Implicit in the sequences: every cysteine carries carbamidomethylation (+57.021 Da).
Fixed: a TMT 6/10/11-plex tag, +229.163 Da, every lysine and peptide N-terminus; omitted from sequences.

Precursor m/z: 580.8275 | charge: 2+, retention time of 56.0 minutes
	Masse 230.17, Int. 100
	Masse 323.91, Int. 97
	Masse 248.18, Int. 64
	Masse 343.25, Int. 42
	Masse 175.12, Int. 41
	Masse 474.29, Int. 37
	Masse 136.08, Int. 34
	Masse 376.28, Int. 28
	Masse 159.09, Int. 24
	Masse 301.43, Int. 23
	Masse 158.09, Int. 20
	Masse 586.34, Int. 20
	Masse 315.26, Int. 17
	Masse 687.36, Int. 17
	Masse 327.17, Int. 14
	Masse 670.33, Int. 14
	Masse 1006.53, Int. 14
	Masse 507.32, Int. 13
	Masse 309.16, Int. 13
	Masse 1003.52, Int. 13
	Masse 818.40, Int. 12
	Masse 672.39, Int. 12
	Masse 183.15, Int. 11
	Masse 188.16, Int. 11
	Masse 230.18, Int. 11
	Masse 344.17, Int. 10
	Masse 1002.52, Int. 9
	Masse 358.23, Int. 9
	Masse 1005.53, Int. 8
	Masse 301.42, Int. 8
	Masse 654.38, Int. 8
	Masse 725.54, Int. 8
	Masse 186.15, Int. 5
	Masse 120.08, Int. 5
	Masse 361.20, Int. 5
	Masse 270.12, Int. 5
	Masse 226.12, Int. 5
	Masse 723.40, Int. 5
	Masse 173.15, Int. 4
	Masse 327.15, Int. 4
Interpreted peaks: 175.12 y1 +R; 361.20 y2 +W; 687.36 y5 +PTQ; 818.40 y6 +M; 343.25 b1 +L; 474.29 b2 +M; 672.39 b4 +PT; 158.09 y1-NH3; 344.17 y2-NH3; 670.33 y5-NH3; 654.38 b4-H2O; 315.26 a1; 309.16 int(PTQ-H2O); 327.17 int(PTQ); 159.09 Imm-W; 230.17 cleaved tag
What it could be:
1. LMPTQWR (confidence 99%)
Formula: C50[13C]4H86N13[15N]O12S
Share of listed intensity explained: 48%
Precursor neutral mass: 1159.640 Da
Residues the ladder does not order: P3-T4

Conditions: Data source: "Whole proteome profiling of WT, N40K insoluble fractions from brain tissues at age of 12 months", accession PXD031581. The specimen is from Mus musculus. The sample: run type: fraction series; material: hippocampus; time: 12 months of age; extract: RIPA-insoluble fraction (8 M urea, 2% SDS); tmt mix: wild type and N40K transgenic; fraction: 29. Protein cleavage by trypsin. Fragmentation by HCD; spectra measured on Q Exactive HF.